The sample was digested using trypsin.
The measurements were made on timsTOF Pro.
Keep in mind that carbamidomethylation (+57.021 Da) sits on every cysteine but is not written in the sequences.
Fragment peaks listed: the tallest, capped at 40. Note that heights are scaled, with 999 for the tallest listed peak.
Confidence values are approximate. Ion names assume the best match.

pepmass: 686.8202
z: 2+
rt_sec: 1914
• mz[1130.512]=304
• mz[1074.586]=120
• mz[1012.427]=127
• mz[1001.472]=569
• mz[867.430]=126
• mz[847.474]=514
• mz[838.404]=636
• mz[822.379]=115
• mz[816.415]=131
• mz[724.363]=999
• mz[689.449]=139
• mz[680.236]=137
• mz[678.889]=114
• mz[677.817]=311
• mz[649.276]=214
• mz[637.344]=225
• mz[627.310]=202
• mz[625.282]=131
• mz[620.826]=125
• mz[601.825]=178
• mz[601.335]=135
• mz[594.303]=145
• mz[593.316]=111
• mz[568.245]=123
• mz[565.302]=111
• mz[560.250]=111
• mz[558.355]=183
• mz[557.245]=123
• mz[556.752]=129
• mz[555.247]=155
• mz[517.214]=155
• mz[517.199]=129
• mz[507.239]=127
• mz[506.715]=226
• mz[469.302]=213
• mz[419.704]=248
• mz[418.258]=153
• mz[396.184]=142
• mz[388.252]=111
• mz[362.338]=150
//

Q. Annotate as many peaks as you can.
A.
y(7)(2+): 419.70
b(8)(2+): 506.72
b(4)-H2O: 517.21
y(9)-H2O(2+): 556.75
y(9)-NH3(2+): 557.25
y(5): 627.31
b(5): 649.28
prec-H2O(2+): 677.82
y(6): 724.36
y(7): 838.40
y(8): 1001.47
b(8): 1012.43
y(9): 1130.51

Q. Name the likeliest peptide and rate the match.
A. ELEYNPEHVSR (0.99)

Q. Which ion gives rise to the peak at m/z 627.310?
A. The identity of the m/z 627.310 peak is y(5): the last 5 residues (EHVSR), charge 1+.